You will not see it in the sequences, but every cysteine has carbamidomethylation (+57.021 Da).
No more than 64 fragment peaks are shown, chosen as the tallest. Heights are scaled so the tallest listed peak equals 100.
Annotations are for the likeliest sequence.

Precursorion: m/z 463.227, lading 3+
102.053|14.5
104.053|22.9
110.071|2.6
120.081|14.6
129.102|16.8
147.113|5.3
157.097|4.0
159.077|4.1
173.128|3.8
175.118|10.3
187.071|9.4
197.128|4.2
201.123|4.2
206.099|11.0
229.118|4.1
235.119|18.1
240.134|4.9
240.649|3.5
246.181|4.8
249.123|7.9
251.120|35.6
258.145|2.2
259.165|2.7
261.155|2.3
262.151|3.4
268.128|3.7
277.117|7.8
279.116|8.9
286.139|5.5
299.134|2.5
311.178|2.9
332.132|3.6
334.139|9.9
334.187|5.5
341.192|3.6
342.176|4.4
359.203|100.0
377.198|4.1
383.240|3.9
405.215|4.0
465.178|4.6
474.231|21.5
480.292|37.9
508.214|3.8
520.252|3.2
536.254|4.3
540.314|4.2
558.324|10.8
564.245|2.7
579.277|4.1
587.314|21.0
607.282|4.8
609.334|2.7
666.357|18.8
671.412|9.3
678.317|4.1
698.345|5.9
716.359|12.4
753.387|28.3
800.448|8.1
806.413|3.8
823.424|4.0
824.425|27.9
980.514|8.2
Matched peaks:
147.113,y1
246.181,y2
383.240,y3
480.292,y4
240.649,y4^2
609.334,y5
666.357,y6
753.387,y7
377.198,y7^2
824.425,y8
980.514,y10
279.116,b2
465.178,b4
564.245,b5
129.102,y1-18
806.413,y8-18
251.120,a2
536.254,a5
240.134,internal VAS-18
258.145,internal VAS
268.128,internal EGV-18
286.139,internal EGV
334.139,internal FEG
334.187,internal PHV
104.053,immonium M
110.071,immonium H
120.081,immonium F
First choice: MFEGVASGEPHVK [secure, 99%]
Chemical formula: C61H94N16O19S; Intensity explained: 46%; Backbone bonds with an ion: 11 of 12; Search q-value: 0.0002; Protein: Alpha-mannosidase (SMACR_00353, A0A8S8ZHH8); Residues: 53-65; Precursor neutral mass: 1386.659 Da; Peptide ends: one end was not made by the enzyme

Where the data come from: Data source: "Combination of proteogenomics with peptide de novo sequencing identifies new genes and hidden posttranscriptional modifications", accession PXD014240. Sample from Sordaria macrospora. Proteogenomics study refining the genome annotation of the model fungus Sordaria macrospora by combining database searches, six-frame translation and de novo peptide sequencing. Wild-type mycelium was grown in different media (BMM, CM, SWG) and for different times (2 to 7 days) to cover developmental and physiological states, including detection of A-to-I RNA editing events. Recorded for this sample: strain: R19027 (wild type); genotype: wild type; genome: PRJNA391581; material: mycelium; time: 7 days; medium: BMM liquid medium; method: trypsin digestion, pH 8. Peptides were generated by digestion with trypsin.